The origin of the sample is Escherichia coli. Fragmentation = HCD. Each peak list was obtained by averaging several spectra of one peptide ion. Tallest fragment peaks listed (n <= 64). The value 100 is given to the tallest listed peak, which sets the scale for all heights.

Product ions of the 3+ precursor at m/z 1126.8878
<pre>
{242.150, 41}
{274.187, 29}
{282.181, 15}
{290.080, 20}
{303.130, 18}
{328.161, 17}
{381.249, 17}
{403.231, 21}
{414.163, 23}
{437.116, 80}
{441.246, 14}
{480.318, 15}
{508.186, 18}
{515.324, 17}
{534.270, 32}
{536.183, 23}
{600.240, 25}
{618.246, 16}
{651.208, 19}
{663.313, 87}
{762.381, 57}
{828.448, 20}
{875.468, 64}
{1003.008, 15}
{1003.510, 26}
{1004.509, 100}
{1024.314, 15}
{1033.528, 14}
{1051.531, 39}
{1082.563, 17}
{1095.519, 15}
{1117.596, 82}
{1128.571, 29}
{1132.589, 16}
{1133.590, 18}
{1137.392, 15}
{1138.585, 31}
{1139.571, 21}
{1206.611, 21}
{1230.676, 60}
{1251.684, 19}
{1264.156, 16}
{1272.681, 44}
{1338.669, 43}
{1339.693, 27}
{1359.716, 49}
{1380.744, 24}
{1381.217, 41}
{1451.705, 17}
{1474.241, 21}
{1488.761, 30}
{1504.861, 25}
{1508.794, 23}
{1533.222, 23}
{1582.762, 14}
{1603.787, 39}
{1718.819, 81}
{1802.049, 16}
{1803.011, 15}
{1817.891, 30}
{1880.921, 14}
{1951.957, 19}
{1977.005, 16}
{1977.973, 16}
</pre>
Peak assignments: y(2) +VR = 274.187 | y(8) = 1051.531 | y(9) +S = 1138.585 | y(10) +L = 1251.684 | y(11) +S = 1338.669 | y(13) +GI = 1508.794 | y(18)++ = 1033.528 | y(20)++ +VV = 1132.589 | y(25)++ = 1381.217 | y(26)++ +W = 1474.241 | b(5) = 618.246 | y(23)-H2O++ = 1264.156 | b(4)-H2O = 414.163 | b(5)-H2O = 600.240 | y(9) 13C = 1139.571 | y(11) 13C = 1339.693
First choice: ESSQWSEPLAVVIAEN(deam)EGISLSPEHWEVVR
Chance of being right: 90%
Modified residues: deamidation on N16
Chemical formula: C150H228N38O51
Share of listed intensity explained: 21%
Backbone bonds with an ion: 10 of 29